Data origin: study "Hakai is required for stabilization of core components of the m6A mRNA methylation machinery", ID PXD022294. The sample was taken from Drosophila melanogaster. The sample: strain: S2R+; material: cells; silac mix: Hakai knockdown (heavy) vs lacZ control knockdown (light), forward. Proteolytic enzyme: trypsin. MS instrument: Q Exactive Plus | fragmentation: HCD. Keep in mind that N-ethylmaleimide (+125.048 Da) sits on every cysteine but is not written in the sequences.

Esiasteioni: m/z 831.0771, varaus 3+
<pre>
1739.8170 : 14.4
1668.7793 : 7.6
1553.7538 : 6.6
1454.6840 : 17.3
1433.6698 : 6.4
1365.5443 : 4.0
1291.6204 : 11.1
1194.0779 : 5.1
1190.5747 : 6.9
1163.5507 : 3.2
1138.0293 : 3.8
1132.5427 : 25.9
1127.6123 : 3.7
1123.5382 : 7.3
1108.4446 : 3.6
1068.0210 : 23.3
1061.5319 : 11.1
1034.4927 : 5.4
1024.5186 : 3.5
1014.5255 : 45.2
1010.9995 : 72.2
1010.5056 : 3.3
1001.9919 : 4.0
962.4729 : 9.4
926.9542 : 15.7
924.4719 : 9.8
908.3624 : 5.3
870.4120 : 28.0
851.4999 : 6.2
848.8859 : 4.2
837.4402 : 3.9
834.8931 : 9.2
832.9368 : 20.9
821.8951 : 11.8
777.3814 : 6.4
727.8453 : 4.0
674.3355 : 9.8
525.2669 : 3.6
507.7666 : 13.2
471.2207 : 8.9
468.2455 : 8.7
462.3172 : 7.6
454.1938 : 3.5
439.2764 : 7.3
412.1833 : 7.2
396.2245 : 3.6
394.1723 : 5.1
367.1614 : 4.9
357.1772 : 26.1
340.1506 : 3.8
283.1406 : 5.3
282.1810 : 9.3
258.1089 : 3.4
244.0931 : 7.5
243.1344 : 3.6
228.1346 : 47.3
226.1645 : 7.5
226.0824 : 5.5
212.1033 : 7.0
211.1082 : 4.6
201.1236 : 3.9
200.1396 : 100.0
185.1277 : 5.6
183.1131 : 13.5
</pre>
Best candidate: NIENPAIADVYTEHSCAVNVAK[Label:13C(6)15N(2)]
How sure: firm, 99%
Elemental formula: C101[13C]6H167N27[15N]2O37S
Theoretical neutral mass: 2490.1940 Da
Precursor error: +6.2 ppm
Explained intensity: 74%
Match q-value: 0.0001
Order not shown by the fragments: N1-I2, C16-V18, N19-V20, A21-K22
What each peak is: 226.1645 [y2]; 439.2764 [y4]; 837.4402 [y7]; 924.4719 [y8]; 1061.5319 [y9]; 1190.5747 [y10]; 1291.6204 [y11]; 1454.6840 [y12]; 727.8453 [y12++]; 1553.7538 [y13]; 777.3814 [y13++]; 1668.7793 [y14]; 834.8931 [y14++]; 1739.8170 [y15]; 870.4120 [y15++]; 926.9542 [y16++]; 962.4729 [y17++]; 1010.9995 [y18++]; 1068.0210 [y19++]; 1132.5427 [y20++]; 228.1346 [b2]; 357.1772 [b3]; 471.2207 [b4]; 1001.9919 [y18-H2O++]; 1123.5382 [y20-H2O++]; 211.1082 [b2-NH3]; 340.1506 [b3-NH3]; 454.1938 [b4-NH3]; 200.1396 [a2]; 185.1277 [int(AI)]; 212.1033 [int(NP)]; 226.0824 [int(EN-H2O)]; 243.1344 [int(IE)]; 244.0931 [int(EN)]; 282.1810 [int(PAI)]; 283.1406 [int(NPA)]; 396.2245 [int(NPAI)]; 412.1833 [int(ENPA)]; 468.2455 [int(PAIAD)]